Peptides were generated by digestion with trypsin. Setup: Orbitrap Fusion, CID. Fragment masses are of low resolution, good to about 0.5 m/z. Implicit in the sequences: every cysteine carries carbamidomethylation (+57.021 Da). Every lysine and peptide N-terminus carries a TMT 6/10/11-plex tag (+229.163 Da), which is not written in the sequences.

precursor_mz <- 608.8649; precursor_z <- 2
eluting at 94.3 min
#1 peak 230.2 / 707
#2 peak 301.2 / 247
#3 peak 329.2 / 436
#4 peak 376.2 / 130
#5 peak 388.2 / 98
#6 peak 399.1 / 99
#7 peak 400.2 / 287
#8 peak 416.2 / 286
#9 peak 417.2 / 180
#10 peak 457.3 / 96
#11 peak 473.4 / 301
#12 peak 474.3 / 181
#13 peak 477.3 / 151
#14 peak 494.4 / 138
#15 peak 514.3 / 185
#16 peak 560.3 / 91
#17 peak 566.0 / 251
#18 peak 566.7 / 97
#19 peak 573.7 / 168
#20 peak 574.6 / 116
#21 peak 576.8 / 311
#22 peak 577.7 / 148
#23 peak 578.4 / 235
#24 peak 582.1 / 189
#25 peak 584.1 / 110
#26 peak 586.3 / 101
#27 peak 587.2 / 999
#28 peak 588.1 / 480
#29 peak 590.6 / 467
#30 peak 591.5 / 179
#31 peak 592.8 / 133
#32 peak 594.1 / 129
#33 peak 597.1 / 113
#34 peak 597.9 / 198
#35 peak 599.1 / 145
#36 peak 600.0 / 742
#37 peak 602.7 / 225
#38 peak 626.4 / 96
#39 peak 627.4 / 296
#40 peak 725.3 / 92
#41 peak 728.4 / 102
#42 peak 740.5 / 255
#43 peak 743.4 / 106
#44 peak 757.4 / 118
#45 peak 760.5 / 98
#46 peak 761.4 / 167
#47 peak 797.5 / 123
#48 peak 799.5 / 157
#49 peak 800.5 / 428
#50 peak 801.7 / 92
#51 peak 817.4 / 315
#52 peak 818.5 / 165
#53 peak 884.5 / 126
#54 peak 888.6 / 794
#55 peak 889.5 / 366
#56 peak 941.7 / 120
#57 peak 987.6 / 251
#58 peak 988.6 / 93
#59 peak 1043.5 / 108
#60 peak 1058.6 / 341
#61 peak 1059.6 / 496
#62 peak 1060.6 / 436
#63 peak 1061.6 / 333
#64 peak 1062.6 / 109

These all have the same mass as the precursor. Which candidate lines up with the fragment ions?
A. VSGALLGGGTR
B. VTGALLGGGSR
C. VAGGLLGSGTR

Option C: VAGGLLGSGTR. Matching b and y ions: 8 for A, 3 for B and 14 for C.

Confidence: high, 99%
Peak assignments:
ion	m/z
y5	477.3
y6	590.6
y8	760.5
y9	817.4
y10	888.6
b1	329.2
b2	400.2
b3	457.3
b4	514.3
b5	627.4
b6	740.5
b7	797.5
b8	884.5
b9	941.7
y8-NH3	743.4
y9-H2O	799.5
a1	301.2
precursor-H2O(2+)	600.0
y6+i	591.5
y9+i	818.5
y10+i	889.5